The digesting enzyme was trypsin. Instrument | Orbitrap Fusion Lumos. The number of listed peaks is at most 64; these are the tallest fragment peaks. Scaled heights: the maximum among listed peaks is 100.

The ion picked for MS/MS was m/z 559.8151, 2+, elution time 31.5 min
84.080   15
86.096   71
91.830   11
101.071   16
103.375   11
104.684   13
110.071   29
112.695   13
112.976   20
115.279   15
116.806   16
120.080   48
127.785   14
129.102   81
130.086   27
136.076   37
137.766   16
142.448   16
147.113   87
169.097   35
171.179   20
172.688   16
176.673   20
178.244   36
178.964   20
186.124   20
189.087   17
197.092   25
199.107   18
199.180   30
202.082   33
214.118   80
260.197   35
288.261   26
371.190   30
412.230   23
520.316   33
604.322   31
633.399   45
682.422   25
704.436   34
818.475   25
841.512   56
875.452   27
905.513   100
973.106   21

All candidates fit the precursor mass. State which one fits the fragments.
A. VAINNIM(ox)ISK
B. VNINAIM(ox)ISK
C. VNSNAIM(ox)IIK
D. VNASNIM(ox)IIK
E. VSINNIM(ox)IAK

C fits best. Totals of matched b and y ions: 1 for A, 3 for B, 8 for C, 6 for D and 1 for E.

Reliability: 99%
Peak annotations: 147.11 = y1+; 260.20 = y2+; 520.32 = y4+; 633.40 = y5+; 704.44 = y6+; 818.48 = y7+; 905.51 = y8+; 214.12 = b2+; 129.10 = y1-H2O+; 130.09 = y1-NH3+; 841.51 = y8-CH4SO+; 197.09 = b2-NH3+; 186.12 = a2+; 202.08 = int. NS; 84.08 = immonium K-NH3; 86.10 = immonium L/I